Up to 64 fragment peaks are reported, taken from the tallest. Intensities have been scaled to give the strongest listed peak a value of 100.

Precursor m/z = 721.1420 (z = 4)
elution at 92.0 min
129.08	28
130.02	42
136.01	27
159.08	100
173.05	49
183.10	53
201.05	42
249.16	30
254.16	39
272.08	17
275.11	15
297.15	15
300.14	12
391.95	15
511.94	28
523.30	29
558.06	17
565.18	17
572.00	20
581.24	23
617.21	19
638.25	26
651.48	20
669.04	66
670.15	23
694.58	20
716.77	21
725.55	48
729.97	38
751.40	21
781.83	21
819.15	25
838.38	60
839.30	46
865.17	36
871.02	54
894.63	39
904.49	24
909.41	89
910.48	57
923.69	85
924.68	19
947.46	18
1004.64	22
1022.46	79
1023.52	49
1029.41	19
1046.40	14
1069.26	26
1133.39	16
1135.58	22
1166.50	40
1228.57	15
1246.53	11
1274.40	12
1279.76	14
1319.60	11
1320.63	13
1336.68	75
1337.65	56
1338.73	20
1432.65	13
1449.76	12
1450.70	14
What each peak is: 275.11 -> y2, 523.30 -> y4, 638.25 -> y5, 751.40 -> y6, 838.38 -> y7, 909.41 -> y8, 511.94 -> y9^2+, 1135.58 -> y10, 1279.76 -> y12, 1336.68 -> y13, 669.04 -> y13^2+, 1449.76 -> y14, 725.55 -> y14^2+, 871.02 -> y23^3+, 894.63 -> y24^3+, 923.69 -> y25^3+, 201.05 -> b2, 272.08 -> b3, 249.16 -> b5^2+, 391.95 -> b7^2+, 1246.53 -> b11, 1432.65 -> b12, 129.08 -> y1-H2O, 130.02 -> y1-NH3, 1228.57 -> b11-H2O, 173.05 -> a2, 1022.46 -> y9 or b19^2+, 136.01 -> imm(Y), 159.08 -> imm(W), 910.48 -> y8 M+1, 1337.65 -> y13 M+1
Call: ISAPQERLYSTWIGGSILASLDTFKK
ID confidence: near certain, 99%
Modified residues: none; Theoretical neutral mass: 2880.5385 Da; Precursor mass error: +0.1 ppm; Explained intensity: 62%; Bonds covered: 17 of 25; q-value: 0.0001

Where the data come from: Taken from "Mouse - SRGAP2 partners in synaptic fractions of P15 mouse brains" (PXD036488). Origin (species): Mus musculus. Recorded for this sample: strain: Swiss; material: brain synaptic membrane fraction; time: postnatal day 15; extract: co-immunoprecipitation, on-bead tryptic digest. Protease used: trypsin. Mass spectrometer: Orbitrap Fusion. Fragmentation method: HCD. Expect fragment mass errors of up to 0.5 m/z.